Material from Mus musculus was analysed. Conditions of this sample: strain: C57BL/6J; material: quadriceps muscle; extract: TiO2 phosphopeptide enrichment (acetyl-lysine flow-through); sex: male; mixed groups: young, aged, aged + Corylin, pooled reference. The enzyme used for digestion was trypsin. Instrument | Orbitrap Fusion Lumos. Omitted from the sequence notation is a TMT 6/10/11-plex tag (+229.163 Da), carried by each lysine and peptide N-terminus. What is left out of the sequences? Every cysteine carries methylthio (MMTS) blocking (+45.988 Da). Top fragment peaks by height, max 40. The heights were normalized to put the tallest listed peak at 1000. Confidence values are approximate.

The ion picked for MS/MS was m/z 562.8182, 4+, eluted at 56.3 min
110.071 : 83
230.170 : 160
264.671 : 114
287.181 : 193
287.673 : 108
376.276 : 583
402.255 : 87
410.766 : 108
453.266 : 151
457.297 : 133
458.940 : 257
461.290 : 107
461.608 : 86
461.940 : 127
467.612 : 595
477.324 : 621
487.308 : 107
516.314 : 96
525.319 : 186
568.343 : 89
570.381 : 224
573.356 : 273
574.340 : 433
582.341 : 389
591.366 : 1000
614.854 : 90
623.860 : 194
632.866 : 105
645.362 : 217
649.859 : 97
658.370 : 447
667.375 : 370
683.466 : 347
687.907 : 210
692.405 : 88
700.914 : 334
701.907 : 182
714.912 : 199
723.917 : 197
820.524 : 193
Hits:
  VQLLHTQNTS[Phospho]LINTK (0.65)
  VQLLHTQNT[Phospho]SLINTK (0.35)
What each peak is (best match):
110.071 : 83 <H immonium>
230.170 : 160 <intact tag>
264.671 : 114 <unassigned>
287.181 : 193 <y3-H2O 2+>
287.673 : 108 <y3-NH3 2+>
376.276 : 583 <y1>
402.255 : 87 <b5-NH3 2+>
410.766 : 108 <b5 2+>
453.266 : 151 <unassigned>
457.297 : 133 <b2>
458.940 : 257 <unassigned>
461.290 : 107 <b6 2+>
461.608 : 86 <unassigned>
461.940 : 127 <unassigned>
467.612 : 595 <unassigned>
477.324 : 621 <y2>
487.308 : 107 <unassigned>
516.314 : 96 <b7-H2O 2+>
525.319 : 186 <b7 2+>
568.343 : 89 <unassigned>
570.381 : 224 <b3>
573.356 : 273 <y3-H2O>
574.340 : 433 <y3-NH3>
582.341 : 389 <b8 2+>
591.366 : 1000 <y3>
614.854 : 90 <unassigned>
623.860 : 194 <b9-H2O 2+>
632.866 : 105 <b9 2+>
645.362 : 217 <unassigned>
649.859 : 97 <unassigned>
658.370 : 447 <unassigned>
667.375 : 370 <b10-H3PO4 2+>
683.466 : 347 <b4>
687.907 : 210 <unassigned>
692.405 : 88 <unassigned>
700.914 : 334 <unassigned>
701.907 : 182 <unassigned>
714.912 : 199 <unassigned>
723.917 : 197 <b11-H3PO4 2+>
820.524 : 193 <b5>